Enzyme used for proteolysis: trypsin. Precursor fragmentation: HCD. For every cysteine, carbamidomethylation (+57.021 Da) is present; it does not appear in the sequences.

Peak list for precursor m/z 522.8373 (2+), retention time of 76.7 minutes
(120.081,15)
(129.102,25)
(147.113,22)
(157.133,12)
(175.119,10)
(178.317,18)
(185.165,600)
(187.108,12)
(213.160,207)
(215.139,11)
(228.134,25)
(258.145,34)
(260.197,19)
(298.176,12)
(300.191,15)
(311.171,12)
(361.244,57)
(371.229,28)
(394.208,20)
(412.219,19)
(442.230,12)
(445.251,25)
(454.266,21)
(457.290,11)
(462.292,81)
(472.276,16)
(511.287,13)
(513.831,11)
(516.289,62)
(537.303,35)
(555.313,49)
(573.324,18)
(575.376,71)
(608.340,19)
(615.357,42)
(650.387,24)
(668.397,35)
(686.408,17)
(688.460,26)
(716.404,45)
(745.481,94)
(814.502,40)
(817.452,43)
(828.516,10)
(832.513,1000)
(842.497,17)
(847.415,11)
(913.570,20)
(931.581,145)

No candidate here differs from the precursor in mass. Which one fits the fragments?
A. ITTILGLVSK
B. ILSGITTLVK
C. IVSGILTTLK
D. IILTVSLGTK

Answer: C
Matching the b and y ions to the spectrum gives 3 for A, 4 for B, 11 for C and 2 for D.

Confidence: 99%
Identified fragments: 129.102 y1-H2O | 147.113 y1 | 185.165 a2 | 187.108 VS internal | 213.160 b2 | 215.139 LT internal | 258.145 SGI internal | 260.197 y2 | 300.191 b3 | 361.244 y3 | 371.229 SGIL internal | 457.290 y9-H2O++ | 462.292 y4 | 513.831 precursor-H2O++ | 575.376 y5 | 688.460 y6 | 745.481 y7 | 814.502 y8-H2O | 832.513 y8 | 913.570 y9-H2O | 931.581 y9